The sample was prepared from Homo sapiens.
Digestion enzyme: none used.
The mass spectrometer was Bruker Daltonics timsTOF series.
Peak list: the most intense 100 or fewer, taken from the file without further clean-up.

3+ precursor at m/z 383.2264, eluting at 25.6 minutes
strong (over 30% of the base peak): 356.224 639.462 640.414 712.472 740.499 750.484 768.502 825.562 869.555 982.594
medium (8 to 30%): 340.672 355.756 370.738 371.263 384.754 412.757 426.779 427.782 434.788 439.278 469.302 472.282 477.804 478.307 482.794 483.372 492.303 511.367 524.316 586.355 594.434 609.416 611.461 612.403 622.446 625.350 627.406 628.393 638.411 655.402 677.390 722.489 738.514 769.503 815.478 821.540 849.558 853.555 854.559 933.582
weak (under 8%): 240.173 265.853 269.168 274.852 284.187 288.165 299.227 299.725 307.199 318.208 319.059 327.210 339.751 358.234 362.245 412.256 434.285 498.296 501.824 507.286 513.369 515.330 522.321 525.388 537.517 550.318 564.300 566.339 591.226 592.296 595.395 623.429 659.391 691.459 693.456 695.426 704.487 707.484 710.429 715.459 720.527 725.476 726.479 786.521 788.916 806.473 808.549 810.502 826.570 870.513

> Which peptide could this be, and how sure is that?
DVKKRILEF
Estimated confidence: 98%
Close rivals: -

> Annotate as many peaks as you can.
[(982.594, "b8"), (825.562, "a7"), (933.582, "y7"), (854.559, "b7 M+1"), (853.555, "b7"), (482.794, "b8-H2O++"), (677.390, "y5"), (370.738, "b6++"), (659.391, "y5-H2O"), (269.168, "y6+++"), (826.570, "a7 M+1")]